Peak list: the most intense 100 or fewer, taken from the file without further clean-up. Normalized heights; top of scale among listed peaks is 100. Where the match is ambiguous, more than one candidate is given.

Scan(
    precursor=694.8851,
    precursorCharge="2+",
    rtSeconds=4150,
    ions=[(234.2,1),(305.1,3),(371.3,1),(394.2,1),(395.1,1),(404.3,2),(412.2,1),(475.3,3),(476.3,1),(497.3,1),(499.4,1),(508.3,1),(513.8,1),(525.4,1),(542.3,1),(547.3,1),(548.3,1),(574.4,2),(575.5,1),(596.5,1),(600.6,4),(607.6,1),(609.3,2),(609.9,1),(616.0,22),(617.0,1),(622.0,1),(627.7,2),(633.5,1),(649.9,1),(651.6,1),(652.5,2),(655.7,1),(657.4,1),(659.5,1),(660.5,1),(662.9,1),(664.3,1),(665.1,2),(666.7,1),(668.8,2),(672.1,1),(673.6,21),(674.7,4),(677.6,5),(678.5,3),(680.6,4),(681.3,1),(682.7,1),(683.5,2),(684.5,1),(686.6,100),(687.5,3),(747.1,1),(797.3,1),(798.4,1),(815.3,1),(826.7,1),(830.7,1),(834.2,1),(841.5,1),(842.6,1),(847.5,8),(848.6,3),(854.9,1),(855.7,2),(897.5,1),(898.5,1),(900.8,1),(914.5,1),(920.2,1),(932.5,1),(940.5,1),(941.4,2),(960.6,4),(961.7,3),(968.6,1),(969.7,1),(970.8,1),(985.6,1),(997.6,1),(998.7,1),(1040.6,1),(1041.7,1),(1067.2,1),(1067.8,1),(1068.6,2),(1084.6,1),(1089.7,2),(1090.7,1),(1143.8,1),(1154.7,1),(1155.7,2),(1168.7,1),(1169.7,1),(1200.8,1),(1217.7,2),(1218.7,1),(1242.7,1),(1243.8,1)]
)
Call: [+43.0058]-KQEIC[+57.0215]IVAVTGK (prob. 80%) / K[+43.0058]QEIC[+57.0215]IVAVTGK (prob. 10%)
Localization is not certain.
Source protein: 5-deoxy-glucuronate isomerase (iolB, P42413)
Residues: 52-63
Organism: Bacillus subtilis
Measured neutral mass: 1387.756 Da
Fragment ions for the leading candidate: 847.5: y8, 960.6: y9, 305.1: y3, 475.3: y5, 848.6: y8 iso1, 961.7: y9 iso1, 574.4: y6, 1217.7: y11, 1089.7: y10, 1090.7: y10 iso1, 1218.7: y11 iso1, 476.3: y5 iso1, 575.5: y6 iso1

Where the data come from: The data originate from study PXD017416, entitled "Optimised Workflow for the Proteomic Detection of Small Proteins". In terms of species, the sample is from Bacillus subtilis subsp. subtilis str. 168. Peptides were produced with trypsin as the protease. Which fragmentation method? CID. Fragment tolerance: 0.5 m/z.